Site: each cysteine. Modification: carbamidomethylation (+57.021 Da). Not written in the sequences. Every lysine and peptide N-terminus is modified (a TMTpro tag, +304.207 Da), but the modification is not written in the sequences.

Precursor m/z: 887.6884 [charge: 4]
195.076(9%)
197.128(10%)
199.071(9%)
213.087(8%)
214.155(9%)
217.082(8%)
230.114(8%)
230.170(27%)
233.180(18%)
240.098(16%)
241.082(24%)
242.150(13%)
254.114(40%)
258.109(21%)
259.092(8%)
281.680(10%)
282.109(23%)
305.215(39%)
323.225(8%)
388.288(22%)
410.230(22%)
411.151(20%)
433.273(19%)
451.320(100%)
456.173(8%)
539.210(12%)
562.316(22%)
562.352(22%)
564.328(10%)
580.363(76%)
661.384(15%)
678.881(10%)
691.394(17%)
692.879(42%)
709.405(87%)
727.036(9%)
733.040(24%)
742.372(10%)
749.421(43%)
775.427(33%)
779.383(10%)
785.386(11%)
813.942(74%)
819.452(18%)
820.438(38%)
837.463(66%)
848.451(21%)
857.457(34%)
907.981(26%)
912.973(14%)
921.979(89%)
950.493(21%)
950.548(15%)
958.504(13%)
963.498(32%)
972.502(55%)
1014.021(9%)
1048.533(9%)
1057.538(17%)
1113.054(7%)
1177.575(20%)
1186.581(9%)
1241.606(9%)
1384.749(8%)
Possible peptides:
1. QEVNPVRQEIES[+79.9663]ETTSEEQIQEEK - toss-up
2. QEVNPVRQEIESET[+79.9663]TSEEQIQEEK - long shot
3. QEVNPVRQEIESETT[+79.9663]SEEQIQEEK - long shot
4. QEVNPVRQEIESETTS[+79.9663]EEQIQEEK - long shot
Localization is not certain.
Species: Homo sapiens | Observed mass: 3546.724 Da
Fragment matches for the first candidate:
197.128 internal PV
199.071 internal SE-H2O
214.155 internal QI-CO
217.082 internal SE
230.114 internal QE-CO
240.098 internal QE-H2O
241.082 internal EE-H2O
242.150 internal QI
258.109 internal QE
259.092 internal EE
281.680 y2-H2O++
305.215 whole tag
410.230 y4-H2O++
433.273 b1
451.320 y1
562.316 b2
562.352 y2-H2O
564.328 b7++
580.363 y2
661.384 b3
691.394 y3-H2O
692.879 b9++
709.405 y3
749.421 b10++
775.427 b4
813.942 b11++
819.452 y4-H2O
820.438 y4-NH3
837.463 y4
848.451 b12-H3PO4++
912.973 b13-H3PO4++
950.548 y5
963.498 b14-H3PO4++
1014.021 b15-H3PO4++
1057.538 b16-H3PO4++
1186.581 b18-H3PO4++
1384.749 b9

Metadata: Sampled organism(s): Homo sapiens. Conditions of this sample: material: cortical organoids. The peptides come from proteins digested with trypsin. How were the spectra acquired? On Orbitrap Fusion Lumos, using HCD.